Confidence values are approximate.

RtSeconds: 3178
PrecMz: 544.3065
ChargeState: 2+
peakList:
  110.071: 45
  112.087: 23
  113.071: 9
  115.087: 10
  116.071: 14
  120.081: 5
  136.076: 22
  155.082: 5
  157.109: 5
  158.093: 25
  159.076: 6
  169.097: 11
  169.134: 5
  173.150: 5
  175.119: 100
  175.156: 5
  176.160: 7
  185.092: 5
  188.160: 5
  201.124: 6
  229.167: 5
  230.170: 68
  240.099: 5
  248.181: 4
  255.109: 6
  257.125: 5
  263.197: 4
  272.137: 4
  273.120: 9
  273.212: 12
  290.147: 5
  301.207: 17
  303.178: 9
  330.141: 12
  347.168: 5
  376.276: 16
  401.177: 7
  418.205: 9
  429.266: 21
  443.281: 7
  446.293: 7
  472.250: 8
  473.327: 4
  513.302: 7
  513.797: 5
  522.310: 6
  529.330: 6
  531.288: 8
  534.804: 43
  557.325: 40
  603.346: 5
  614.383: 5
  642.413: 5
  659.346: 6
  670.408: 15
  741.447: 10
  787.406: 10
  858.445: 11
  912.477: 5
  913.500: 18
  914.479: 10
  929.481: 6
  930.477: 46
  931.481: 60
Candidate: [TMT6plex]-AQQIAGDR
Confidence: confident, 99%
Mods: a TMT 6/10/11-plex tag on the N-terminus | Matched intensity: 49% | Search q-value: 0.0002 | Species: Synechococcus elongatus
Explained peaks:
  175.119 y1
  290.147 y2
  347.168 y3
  418.205 y4
  531.288 y5
  659.346 y6
  787.406 y7
  301.207 b1
  429.266 b2
  557.325 b3
  670.408 b4
  741.447 b5
  913.500 b7
  157.109 y1-18
  158.093 y1-17
  272.137 y2-18
  273.120 y2-17
  330.141 y3-17
  401.177 y4-17
  273.212 a1
  529.330 a3
  642.413 a4
  112.087 imm(R-17)
  230.170 tag ion

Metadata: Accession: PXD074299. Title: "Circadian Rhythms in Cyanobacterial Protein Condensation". Taxonomy: Synechococcus elongatus PCC 7942 = FACHB-805. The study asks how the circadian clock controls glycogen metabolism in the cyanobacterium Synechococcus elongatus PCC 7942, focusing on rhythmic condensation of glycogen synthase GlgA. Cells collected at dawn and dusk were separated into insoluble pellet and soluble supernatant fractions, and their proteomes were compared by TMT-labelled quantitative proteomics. Sample conditions: strain: PCC 7942; time: dawn; extract: soluble supernatant fraction. The enzyme used for digestion was trypsin. The spectra come from Orbitrap Fusion Lumos, and fragmentation was by HCD.